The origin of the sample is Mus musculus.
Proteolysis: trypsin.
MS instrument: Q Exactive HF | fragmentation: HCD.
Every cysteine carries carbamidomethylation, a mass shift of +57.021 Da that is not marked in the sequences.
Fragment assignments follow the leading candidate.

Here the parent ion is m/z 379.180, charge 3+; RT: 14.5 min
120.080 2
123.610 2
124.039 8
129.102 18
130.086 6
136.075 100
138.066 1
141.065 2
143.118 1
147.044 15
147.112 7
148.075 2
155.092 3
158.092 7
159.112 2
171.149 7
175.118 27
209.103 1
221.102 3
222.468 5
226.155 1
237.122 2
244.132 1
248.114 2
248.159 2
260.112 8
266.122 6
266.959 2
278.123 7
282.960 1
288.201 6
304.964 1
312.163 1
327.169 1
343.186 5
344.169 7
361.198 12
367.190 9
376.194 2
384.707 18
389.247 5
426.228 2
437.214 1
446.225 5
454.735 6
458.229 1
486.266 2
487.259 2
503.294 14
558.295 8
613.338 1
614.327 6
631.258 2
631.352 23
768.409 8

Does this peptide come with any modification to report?
Yes, this peptide carries oxidation on M3.

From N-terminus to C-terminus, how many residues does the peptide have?
Residues: 9.

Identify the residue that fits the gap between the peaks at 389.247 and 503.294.
The separation is 114.047, consistent with asparagine (N) at residue mass 114.043.

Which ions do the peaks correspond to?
{"175.118": "y1", "288.201": "y2", "389.247": "y3", "503.294": "y4", "631.352": "y5", "768.409": "y6", "384.707": "y6^2+", "458.229": "y7^2+", "158.092": "y1-17", "486.266": "y4-17", "613.338": "y5-18", "614.327": "y5-17", "376.194": "y6-17^2+", "426.228": "y7-64^2+", "266.122": "internal HQ", "136.075": "immonium Y"}

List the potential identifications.
YGM[Oxidation]HQNTLR, 0.99

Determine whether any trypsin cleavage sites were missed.
No missed sites.

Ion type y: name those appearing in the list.
y1, y2, y3, y4, y5, y6 and y7.